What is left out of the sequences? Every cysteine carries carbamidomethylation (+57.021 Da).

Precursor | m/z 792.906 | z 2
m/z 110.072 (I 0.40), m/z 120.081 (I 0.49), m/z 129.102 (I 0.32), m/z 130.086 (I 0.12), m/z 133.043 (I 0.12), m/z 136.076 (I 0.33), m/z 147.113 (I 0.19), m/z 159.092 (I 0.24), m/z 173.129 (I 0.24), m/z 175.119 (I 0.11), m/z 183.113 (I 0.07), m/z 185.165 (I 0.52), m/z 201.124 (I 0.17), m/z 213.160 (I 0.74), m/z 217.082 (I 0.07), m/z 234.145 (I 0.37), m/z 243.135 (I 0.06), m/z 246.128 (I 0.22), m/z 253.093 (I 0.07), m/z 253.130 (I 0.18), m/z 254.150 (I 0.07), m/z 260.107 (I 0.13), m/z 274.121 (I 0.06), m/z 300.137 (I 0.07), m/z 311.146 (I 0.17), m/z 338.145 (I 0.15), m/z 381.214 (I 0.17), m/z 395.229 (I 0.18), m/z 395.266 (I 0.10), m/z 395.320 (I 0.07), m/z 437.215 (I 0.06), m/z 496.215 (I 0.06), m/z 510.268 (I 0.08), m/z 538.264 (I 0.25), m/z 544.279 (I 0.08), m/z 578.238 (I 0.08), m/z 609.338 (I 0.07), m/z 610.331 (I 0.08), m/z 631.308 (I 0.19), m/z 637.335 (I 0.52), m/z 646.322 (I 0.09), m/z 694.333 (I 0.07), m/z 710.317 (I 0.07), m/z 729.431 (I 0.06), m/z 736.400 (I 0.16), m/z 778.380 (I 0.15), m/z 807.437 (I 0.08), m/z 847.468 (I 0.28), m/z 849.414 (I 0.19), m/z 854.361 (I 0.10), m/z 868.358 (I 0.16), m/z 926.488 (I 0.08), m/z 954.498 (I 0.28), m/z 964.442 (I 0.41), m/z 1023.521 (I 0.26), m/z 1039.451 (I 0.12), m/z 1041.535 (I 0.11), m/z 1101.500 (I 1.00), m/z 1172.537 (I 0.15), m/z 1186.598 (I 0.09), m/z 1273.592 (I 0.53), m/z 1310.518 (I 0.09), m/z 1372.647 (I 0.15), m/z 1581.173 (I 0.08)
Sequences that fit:
1) VLVTAHDAFSYFSK, confident
Modified residues: none
Calculated monoisotopic mass: 1583.7984 Da
Explained intensity: 65%
Protein match: Manganese transporter (troA, A0A0B7GTA8)
Position in protein: 194-207
Precursor neutral mass: 1583.797 Da
Stretches of unproven order: V1-L2
Explained peaks: immonium H = 110.07, immonium F = 120.08, y(1)-H2O = 129.10, y(1)-NH3 = 130.09, immonium Y = 136.08, y(1) = 147.11, int(VT-CO) = 173.13, int(VT-H2O) = 183.11, a(2) = 185.17, int(VT) = 201.12, b(2) = 213.16, y(2) = 234.15, int(HD) = 253.09, y(3) = 381.21, b(4)-H2O = 395.27, y(4) = 544.28, y(5) = 631.31, b(7) = 736.40, y(6) = 778.38, b(8) = 807.44, y(7) = 849.41, b(9) = 954.50, y(8) = 964.44, b(10)-H2O = 1023.52, b(10) = 1041.54, y(9) = 1101.50, y(10) = 1172.54, b(11)-H2O = 1186.60, y(11) = 1273.59, y(12) = 1372.65

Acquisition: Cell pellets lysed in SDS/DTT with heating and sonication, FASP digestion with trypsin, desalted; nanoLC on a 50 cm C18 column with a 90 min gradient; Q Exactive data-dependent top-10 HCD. Sample details: organism: Treponema phagedenis; material: cell pellet. Digestion of the proteins employed trypsin. Measurements were performed with Q Exactive as the instrument.